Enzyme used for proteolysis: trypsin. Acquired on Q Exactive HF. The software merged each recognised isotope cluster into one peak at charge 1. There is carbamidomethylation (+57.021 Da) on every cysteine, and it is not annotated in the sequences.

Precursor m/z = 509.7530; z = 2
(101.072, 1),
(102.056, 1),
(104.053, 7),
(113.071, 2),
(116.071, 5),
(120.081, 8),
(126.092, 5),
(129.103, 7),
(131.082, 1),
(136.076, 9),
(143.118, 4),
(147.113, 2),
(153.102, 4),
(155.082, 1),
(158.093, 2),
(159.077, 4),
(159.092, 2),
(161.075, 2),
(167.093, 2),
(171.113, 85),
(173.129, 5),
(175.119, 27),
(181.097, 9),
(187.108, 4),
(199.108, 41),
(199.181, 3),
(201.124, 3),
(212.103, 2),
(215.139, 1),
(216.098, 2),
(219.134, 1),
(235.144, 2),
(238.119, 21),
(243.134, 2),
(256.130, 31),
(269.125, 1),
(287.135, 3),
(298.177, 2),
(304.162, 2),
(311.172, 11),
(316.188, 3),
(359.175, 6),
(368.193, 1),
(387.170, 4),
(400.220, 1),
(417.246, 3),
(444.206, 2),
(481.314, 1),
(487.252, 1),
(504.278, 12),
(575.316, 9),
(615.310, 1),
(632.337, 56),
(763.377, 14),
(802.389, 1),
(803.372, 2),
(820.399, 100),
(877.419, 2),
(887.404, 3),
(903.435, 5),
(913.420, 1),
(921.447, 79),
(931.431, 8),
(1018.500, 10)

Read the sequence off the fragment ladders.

For the precursor at m/z 509.7530 in charge state 2+, the neutral mass is 1017.491 Da.

y series, read from the C-terminus, starting from water plus a proton (19.018):
y1 175.119: +156.101 = R
y2 304.162: +129.043 = E
y3 417.246: +113.084 = L/I
y4 504.278: +87.032 = S
y5 575.316: +71.038 = A
y6 632.337: +57.021 = G
y7 763.377: +131.040 = M
y8 820.399: +57.022 = G
y9 921.447: +101.048 = T
Last y -> MH+ (whole peptide): 97.05 = P

b ions, from the N-terminus, starting at a proton (1.007):
b2 199.108: +198.101 = a gap (could be P + T, in either order)
b3 256.130: +57.022 = G
b4 387.170: +131.040 = M

The peptide PTGMGASLER is the match, with a theoretical mass of 1017.491 Da. The ladders do not distinguish L from I.

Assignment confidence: secure
Identified fragments: 820.40 -> y8, 171.11 -> a2, 921.45 -> y9, 632.34 -> y6, 199.11 -> b2, 256.13 -> b3, 175.12 -> y1, 238.12 -> b3-H2O, 763.38 -> y7, 504.28 -> y4, 1018.50 -> parent, 181.10 -> b2-H2O, 575.32 -> y5, 104.05 -> imm. M, 359.18 -> a4, 903.44 -> y9-H2O, 173.13 -> int(SL-CO), 159.08 -> int(TG), 387.17 -> b4, 417.25 -> y3, 201.12 -> int(SL), 287.14 -> y2-NH3, 158.09 -> y1-NH3, 304.16 -> y2, 803.37 -> y8-NH3, 243.13 -> int(LE), 216.10 -> int(GAS), 131.08 -> int(TG-CO), 487.25 -> y4-NH3, 615.31 -> y6-NH3, 215.14 -> int(LE-CO), 802.39 -> y8-H2O, 102.06 -> imm. E, 400.22 -> y3-NH3